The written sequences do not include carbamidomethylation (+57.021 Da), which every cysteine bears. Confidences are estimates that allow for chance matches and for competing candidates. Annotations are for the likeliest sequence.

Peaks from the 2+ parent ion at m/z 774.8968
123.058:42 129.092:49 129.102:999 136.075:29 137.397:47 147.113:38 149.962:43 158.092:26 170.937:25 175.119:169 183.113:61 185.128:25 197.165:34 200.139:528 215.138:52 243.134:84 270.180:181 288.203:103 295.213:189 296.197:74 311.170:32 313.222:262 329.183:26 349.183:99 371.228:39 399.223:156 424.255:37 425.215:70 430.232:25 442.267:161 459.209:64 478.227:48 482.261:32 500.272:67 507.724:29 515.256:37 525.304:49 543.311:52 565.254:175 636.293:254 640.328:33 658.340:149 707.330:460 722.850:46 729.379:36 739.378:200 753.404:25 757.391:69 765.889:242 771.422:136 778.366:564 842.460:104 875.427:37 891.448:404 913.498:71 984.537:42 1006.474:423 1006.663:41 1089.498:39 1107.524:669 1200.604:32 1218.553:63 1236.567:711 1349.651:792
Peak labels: [(158.092, "y1-NH3"), (175.119, "y1"), (183.113, "b2-NH3"), (185.128, "internal LA"), (200.139, "b2"), (215.138, "internal LE-CO"), (243.134, "internal LE"), (295.213, "b3-H2O"), (296.197, "b3-NH3"), (313.222, "b3"), (349.183, "y3"), (371.228, "internal KLE"), (424.255, "b4-H2O"), (442.267, "b4"), (459.209, "internal LETD"), (478.227, "y4"), (525.304, "b5-H2O"), (543.311, "b5"), (565.254, "y5"), (636.293, "y6"), (640.328, "b6-H2O"), (658.340, "b6"), (707.330, "y7"), (739.378, "y14²⁺"), (753.404, "b7-H2O"), (765.889, "prec-H2O²⁺"), (771.422, "b7"), (778.366, "y8"), (842.460, "b8"), (891.448, "y9"), (913.498, "b9"), (984.537, "b10"), (1006.474, "y10"), (1107.524, "y11"), (1200.604, "b12"), (1218.553, "y12-H2O"), (1236.567, "y12"), (1349.651, "y13")]
Peptide: AKLETDLAAASESSR
Conf.: 99%
PTMs: none | Elemental formula: C63H109N19O26 | Matched intensity: 76% | Backbone bonds with an ion: 13 of 14

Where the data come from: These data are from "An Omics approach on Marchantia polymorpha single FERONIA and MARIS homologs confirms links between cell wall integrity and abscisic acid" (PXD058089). Sampled organism(s): Marchantia polymorpha. Conditions of this sample: run type: fraction series; material: thallus with rhizoids; pooled conditions: Tak-1, Tak-2, Mpfer-1, Mpmri-1; extract: strong cation exchange fractionation; fraction: SCX fraction 7. Proteins were cut into peptides with trypsin. Recorded with HCD fragmentation (instrument: Q Exactive Plus).